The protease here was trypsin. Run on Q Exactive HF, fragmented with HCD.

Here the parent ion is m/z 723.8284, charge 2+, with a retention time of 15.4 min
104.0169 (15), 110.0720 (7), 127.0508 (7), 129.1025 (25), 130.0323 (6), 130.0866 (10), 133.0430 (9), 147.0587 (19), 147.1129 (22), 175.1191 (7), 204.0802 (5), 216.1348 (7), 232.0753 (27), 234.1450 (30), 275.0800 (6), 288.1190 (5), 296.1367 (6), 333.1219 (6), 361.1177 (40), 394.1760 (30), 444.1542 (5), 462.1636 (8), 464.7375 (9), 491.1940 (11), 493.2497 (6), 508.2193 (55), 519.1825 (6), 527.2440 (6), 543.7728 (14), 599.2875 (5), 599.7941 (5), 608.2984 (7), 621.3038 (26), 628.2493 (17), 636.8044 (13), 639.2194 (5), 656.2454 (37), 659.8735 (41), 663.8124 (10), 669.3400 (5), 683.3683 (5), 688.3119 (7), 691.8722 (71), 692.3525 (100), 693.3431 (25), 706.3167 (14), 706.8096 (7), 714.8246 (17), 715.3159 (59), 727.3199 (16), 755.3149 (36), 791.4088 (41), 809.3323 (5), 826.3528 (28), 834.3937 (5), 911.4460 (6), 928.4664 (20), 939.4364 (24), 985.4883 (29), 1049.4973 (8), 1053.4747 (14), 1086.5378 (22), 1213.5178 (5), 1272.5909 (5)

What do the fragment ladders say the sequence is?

Given a precursor m/z of 723.8284 and a charge of 2+, the neutral mass equals 1445.642 Da.

y series, read from the C-terminus, starting from water plus a proton (19.018):
y1 147.1129: +128.0951 = K
y2 234.1450: +87.0321 = S
y3 394.1760: +160.0310 = C(+57.02)
y4 508.2193: +114.0433 = N
y5 621.3038: +113.0845 = L/I
y7 791.4088: +170.1050 = a gap (could be A + V, or G + L/I, in either order)
y8 928.4664: +137.0576 = H
y9 985.4883: +57.0219 = G
y10 1086.5378: +101.0495 = T
y12 1272.5909: +186.0531 = a gap (could be A + D, or E + G, in either order)
From the last y ion up to MH+: 174.06 = a mass that would fit S + S

b series from the N-terminal end, starting value H+ (1.007):
b2 232.0753: +231.0680 = a gap (could be A + C(+57.02), in either order)
b3 361.1177: +129.0424 = E
b4 462.1636: +101.0459 = T
b5 519.1825: +57.0189 = G
b6 656.2454: +137.0629 = H
b7 755.3149: +99.0695 = V
b8 826.3528: +71.0379 = A
b9 939.4364: +113.0836 = L/I
b10 1053.4747: +114.0383 = N
b11 1213.5178: +160.0431 = C(+57.02)
Delta mass, final b ion to full peptide (MH+ minus water): 215.12 = a gap (could be K + S, in either order)

Given the precursor mass, the b ion at 232.0753 and the y ion at 1272.5909 break bonds that are 57.01 apart: G

Combined: [174.06 Da]GETGHVALNC[Carbamidomethyl]SK. These steps give only the mass of each gap. Any L could be I.

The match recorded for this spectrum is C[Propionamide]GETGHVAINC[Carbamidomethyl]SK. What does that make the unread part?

174.06 Da is C[Propionamide], whose residues add up to 174.046.
Calculated mass 1445.639 Da; observed 1445.642 Da.

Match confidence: 90%
Fragment matches: {"H immonium": 110.0720, "y1-H2O": 129.1025, "y1-NH3": 130.0866, "C(cam) immonium": 133.0430, "a1": 147.0587, "y1": 147.1129, "a2": 204.0802, "y2-H2O": 216.1348, "b2": 232.0753, "y2": 234.1450, "internal NC[Carbamidomethyl]": 275.0800, "internal GET": 288.1190, "internal TGH": 296.1367, "a3": 333.1219, "b3": 361.1177, "y3": 394.1760, "b4-H2O": 444.1542, "b4": 462.1636, "y8(2+)": 464.7375, "y4-NH3": 491.1940, "y9(2+)": 493.2497, "y4": 508.2193, "b5": 519.1825, "b10(2+)": 527.2440, "y10(2+)": 543.7728, "y11-H2O(2+)": 599.2875, "y11-H2O(2+)+i": 599.7941, "y11(2+)": 608.2984, "y5": 621.3038, "a6": 628.2493, "y12(2+)": 636.8044, "b6": 656.2454, "p-H2O(2+)": 714.8246, "p-NH3(2+)": 715.3159, "a7": 727.3199, "b7": 755.3149, "y7": 791.4088, "b8": 826.3528, "y8-NH3": 911.4460, "y8": 928.4664, "b9": 939.4364, "y9": 985.4883, "b10": 1053.4747, "y10": 1086.5378, "b11": 1213.5178, "y12": 1272.5909}